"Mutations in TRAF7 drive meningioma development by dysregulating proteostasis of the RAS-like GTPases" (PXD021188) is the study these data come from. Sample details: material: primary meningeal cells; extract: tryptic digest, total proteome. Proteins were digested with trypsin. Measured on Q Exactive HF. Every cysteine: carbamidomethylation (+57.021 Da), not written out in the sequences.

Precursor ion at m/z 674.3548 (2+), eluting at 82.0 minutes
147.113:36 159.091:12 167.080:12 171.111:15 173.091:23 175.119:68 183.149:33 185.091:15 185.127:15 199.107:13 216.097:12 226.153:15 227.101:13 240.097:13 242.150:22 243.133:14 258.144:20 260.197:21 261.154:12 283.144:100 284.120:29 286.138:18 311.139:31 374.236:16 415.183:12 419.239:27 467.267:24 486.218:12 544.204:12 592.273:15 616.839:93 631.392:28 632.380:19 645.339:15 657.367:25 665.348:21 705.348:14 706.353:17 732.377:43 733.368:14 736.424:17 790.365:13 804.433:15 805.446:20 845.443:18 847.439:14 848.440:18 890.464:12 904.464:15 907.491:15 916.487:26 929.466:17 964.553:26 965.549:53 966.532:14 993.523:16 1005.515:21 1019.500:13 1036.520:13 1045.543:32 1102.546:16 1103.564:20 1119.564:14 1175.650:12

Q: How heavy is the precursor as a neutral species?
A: It comes to 1346.695 Da, via (m/z − 1.00728) × 2.

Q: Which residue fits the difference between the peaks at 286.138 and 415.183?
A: For a gap of 129.045, the match is glutamate (E), with residue mass 129.043.

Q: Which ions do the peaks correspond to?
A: 175.119 is y1+ +R, 419.239 is y3+ +PF, 467.267 is y8++, 1175.650 is y10+ +IE, 616.839 is y11++ +G, 286.138 is b3+ +DGI, 415.183 is b4+ +E, 486.218 is b5+ +A, 929.466 is b9+, 645.339 is y5-NH3+, 732.377 is y6-NH3+, 1045.543 is y9-NH3+, 258.144 is a3+, 665.348 is p-H2O++

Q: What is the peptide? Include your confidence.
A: DGIEALSSRPFR (very strong, 99%)

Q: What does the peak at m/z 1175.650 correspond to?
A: The peak at m/z 1175.650 belongs to y10+, i.e. the last 10 residues (IEALSSRPFR), charge 1+.

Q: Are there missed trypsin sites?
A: It has none.

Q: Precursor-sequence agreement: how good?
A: The theoretical value, m/z 674.3544, yields a relative error of +0.6 ppm.